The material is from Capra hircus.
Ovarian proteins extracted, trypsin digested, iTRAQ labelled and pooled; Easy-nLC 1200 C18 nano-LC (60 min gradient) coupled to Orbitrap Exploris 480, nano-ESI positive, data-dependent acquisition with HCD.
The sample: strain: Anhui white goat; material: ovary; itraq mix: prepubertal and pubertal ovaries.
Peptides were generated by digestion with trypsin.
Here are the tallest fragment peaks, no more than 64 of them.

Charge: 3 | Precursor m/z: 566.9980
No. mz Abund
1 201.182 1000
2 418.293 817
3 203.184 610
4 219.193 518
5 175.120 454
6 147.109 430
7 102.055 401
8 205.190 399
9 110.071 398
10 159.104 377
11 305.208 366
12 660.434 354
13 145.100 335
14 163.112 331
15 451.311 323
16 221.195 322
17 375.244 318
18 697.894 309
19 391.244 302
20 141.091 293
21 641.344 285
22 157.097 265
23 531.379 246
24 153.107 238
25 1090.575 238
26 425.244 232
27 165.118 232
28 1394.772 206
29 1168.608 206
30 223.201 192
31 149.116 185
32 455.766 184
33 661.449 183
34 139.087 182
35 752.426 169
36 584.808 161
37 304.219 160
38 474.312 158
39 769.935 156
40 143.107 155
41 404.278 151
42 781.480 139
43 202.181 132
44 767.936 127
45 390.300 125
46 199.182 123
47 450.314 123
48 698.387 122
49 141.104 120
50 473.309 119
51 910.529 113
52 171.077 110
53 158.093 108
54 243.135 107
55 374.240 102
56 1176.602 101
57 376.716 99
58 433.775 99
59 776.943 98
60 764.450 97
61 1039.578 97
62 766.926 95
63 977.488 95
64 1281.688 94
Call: (itraq8)-LLEEESSK(itraq8)R, 0.99
PTMs: an iTRAQ 8-plex tag on the N-terminus and an iTRAQ 8-plex tag on K8
Molecular formula: C59[13C]14H127N19[15N]2O24
Precursor mass error: -3.0 ppm
Intensity explained: 28%
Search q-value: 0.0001
Neutral mass: 1697.972 Da
Fragment annotation: imm. E (102.06); y(1)-NH3 (158.09); y(1) (175.12); y(2)++ (304.22); a(1) (390.30); y(4)++ (391.24); b(1) (418.29); y(5)++ (455.77); b(2) (531.38); y(7)++ (584.81); y(8)++ (641.34); b(3) (660.43); y(4)-NH3 (764.45); y(4) (781.48); y(5) (910.53); y(6) (1039.58); y(7) (1168.61); y(8) (1281.69)